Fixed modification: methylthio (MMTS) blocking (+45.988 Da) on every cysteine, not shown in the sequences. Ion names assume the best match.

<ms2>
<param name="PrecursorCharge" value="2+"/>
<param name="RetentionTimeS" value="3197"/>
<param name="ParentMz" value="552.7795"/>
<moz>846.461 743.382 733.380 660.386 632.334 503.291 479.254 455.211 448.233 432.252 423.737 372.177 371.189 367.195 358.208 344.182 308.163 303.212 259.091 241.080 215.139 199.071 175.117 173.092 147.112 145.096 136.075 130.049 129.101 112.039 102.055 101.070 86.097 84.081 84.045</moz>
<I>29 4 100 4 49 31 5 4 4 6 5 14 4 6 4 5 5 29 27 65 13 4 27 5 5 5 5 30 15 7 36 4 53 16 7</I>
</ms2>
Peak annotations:
- 175.117: y(1) +R
- 303.212: y(2) +K
- 432.252: y(3) +E
- 503.291: y(4) +A
- 632.334: y(5) +E
- 733.380: y(6) +T
- 367.195: y(6)++
- 846.461: y(7) +L
- 423.737: y(7)++
- 130.049: b(1) +[Acetyl]-S
- 259.091: b(2) +E
- 372.177: b(3) +L
- 479.254: y(8)-H2O++
- 241.080: b(2)-H2O
- 455.211: b(4)-H2O
- 102.055: a(1)
- 344.182: a(3)
- 215.139: int LT
- 84.045: imm(E-H2O)
- 84.081: imm(K-NH3)
- 86.097: imm(L/I)
Leading candidate: [Acetyl]-SELTEAEKR, 99%
Formula: C45H77N13O19; Error: -1.3 ppm; Taxon: Saccharomyces cerevisiae; Observed mass: 1103.544 Da

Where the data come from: In terms of species, the sample is from Saccharomyces cerevisiae. Recorded for this sample: material: whole cell lysate, affinity pulldown eluate; medium: YPD; time: mid-exponential phase. The peptides result from digestion with trypsin. Instrument | Q Exactive.